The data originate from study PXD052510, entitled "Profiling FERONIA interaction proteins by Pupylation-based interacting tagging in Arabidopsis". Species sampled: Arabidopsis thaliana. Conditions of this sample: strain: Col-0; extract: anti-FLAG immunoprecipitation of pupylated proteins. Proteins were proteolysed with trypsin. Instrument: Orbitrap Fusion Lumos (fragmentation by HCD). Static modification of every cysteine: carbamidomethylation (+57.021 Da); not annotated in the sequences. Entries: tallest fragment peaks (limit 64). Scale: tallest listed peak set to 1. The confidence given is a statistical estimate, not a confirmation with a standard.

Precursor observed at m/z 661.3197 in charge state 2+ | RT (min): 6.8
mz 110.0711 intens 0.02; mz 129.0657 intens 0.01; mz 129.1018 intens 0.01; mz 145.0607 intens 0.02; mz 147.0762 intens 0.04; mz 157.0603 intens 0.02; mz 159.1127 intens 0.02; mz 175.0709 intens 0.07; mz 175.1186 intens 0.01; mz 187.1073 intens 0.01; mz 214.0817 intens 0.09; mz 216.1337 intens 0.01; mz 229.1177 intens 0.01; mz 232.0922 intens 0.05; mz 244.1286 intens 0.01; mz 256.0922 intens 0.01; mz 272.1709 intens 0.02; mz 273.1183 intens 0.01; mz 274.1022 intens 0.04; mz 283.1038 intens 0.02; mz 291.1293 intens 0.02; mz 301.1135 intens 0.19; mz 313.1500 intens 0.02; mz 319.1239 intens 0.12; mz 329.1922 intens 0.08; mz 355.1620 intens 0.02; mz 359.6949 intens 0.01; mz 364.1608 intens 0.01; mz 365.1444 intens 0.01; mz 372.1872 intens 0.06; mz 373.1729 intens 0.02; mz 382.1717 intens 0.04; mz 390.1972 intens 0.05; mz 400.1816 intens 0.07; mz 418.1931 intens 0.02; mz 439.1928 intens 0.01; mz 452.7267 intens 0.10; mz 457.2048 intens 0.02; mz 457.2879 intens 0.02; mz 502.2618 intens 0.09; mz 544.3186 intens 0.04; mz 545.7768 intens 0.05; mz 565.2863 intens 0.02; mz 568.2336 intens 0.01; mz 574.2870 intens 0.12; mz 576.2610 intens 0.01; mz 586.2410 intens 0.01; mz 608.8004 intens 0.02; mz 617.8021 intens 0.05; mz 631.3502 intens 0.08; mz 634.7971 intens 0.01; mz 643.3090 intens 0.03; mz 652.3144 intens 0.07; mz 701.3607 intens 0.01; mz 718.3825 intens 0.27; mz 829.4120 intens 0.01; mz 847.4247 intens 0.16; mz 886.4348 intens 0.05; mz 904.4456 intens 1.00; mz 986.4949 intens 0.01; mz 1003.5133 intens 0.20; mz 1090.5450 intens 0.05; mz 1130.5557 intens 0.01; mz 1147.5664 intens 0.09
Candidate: SSGSVGESSSKGPR
ID confidence: 0.99
PTMs: none | Chemical formula: C51H88N18O23 | Calculated mass: 1320.6270 Da | Precursor mass error: -1.6 ppm | Backbone bonds with an ion: 13 of 13 | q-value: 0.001 | Source protein: Keratin, type I cytoskeletal 10 (KRT10, P13645) | Taxon: Homo sapiens | Neutral mass: 1320.625 Da
What each peak is:
145.0607 → int. SG
147.0762 → a2
157.0603 → b2-H2O
159.1127 → int. SV-CO
175.0709 → b2
175.1186 → y1
187.1073 → int. SV
214.0817 → b3-H2O
216.1337 → int. SK
232.0922 → b3
244.1286 → int. GSV
256.0922 → int. GES-H2O
272.1709 → y2
274.1022 → int. GES
291.1293 → a4
301.1135 → b4-H2O
319.1239 → b4
329.1922 → y3
359.6949 → y7 2+
373.1729 → int. SVGE
390.1972 → a5
400.1816 → b5-H2O
418.1931 → b5
452.7267 → y9 2+
457.2048 → b6-H2O
457.2879 → y4
502.2618 → y10 2+
544.3186 → y5
545.7768 → y11 2+
565.2863 → y12-H2O 2+
574.2870 → y12 2+
586.2410 → b7-H2O
608.8004 → y13-H2O 2+
617.8021 → y13 2+
631.3502 → y6
652.3144 → prec-H2O 2+
701.3607 → y7-NH3
718.3825 → y7
829.4120 → y8-H2O
847.4247 → y8
886.4348 → y9-H2O
904.4456 → y9
986.4949 → y10-NH3
1003.5133 → y10
1090.5450 → y11
1147.5664 → y12